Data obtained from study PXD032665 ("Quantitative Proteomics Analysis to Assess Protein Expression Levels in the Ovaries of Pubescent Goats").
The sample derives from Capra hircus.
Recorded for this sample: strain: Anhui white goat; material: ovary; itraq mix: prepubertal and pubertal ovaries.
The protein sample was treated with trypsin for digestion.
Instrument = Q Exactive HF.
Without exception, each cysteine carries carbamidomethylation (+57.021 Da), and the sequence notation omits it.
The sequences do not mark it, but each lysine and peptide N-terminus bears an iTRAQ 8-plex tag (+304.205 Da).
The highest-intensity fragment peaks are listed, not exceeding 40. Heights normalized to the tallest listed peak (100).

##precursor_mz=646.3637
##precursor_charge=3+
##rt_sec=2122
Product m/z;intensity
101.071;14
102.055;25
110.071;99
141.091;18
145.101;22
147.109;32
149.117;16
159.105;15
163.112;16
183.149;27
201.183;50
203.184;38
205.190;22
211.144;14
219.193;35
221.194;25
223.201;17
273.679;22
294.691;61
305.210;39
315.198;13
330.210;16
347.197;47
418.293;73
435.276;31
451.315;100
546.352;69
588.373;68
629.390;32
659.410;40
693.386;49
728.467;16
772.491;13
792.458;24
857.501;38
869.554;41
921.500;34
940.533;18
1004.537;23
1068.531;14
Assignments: 101.071 immonium Q; 102.055 immonium E; 110.071 immonium H; 183.149 int(PL-CO); 211.144 int(PL); 294.691 y2++; 305.210 whole tag; 330.210 y3++; 418.293 b1; 435.276 y5++; 451.315 y1; 546.352 b2; 588.373 y2; 629.390 b3-CH4SO; 659.410 y3; 693.386 b3; 772.491 y4; 792.458 b4; 857.501 b5-CH4SO; 869.554 y5; 921.500 b5; 1004.537 b6-CH4SO; 1068.531 b6
Proposed sequence: LQM(ox)VEM(ox)PLAHK, very high
PTMs: oxidation on M3 and oxidation on M6
Chemical formula: C71[13C]14H145N21[15N]2O23S2
Mass error: -2.2 ppm
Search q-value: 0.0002